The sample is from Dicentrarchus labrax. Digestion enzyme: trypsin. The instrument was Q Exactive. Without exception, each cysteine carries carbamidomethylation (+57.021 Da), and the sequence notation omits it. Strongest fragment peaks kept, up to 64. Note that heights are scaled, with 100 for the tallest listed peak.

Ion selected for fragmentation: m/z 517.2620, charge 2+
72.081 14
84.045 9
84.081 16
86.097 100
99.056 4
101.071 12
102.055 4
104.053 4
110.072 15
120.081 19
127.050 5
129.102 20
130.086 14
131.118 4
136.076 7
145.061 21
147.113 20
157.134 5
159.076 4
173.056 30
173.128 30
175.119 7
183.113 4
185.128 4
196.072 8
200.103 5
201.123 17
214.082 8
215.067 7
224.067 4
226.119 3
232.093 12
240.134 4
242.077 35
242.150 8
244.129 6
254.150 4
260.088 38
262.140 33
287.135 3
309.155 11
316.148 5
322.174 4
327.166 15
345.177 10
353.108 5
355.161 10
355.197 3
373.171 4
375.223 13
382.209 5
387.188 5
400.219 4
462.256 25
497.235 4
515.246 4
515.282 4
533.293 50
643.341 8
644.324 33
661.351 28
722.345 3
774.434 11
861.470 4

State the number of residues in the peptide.
Its length is 10 residues.

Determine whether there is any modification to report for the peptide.
Yes, namely deamidation on N1.

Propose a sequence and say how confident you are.
N(+0.98)GSLQASLDK (secure)

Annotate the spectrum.
Imm-L/I 86.097
y5 533.293
b3 260.088
b3-H2O 242.077
y2 262.140
y6-NH3 644.324
internal SL-CO 173.128
b2 173.056
y6 661.351
y4 462.256
a2 145.061
y1 147.113
y1-H2O 129.102
internal SL 201.123
Imm-K-NH3 84.081
y1-NH3 130.086
y3 375.223
Imm-Q 101.071
a3 232.093
y7 774.434
a4 345.177
b4-H2O 355.161
Imm-Q-NH3 84.045
y6-H2O 643.341
internal LQ 242.150
y2-H2O 244.129
internal QA 200.103
internal ASLD 387.188
internal SLD 316.148
internal AS 159.076
internal SL-H2O 183.113
y8 861.470
y6-H2O²⁺ 322.174
internal SLQA 400.219
b4 373.171
y5-H2O 515.282
internal QAS 287.135

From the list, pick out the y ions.
y1, y2, y3, y4, y5, y6, y7 and y8.

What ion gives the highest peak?
m/z 86.097 is due to Imm-L/I, that is, the immonium ion of leucine or isoleucine.

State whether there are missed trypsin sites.
No missed cleavages.

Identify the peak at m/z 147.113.
The signal at m/z 147.113 is annotated y1: the last residue (K), charge 1+.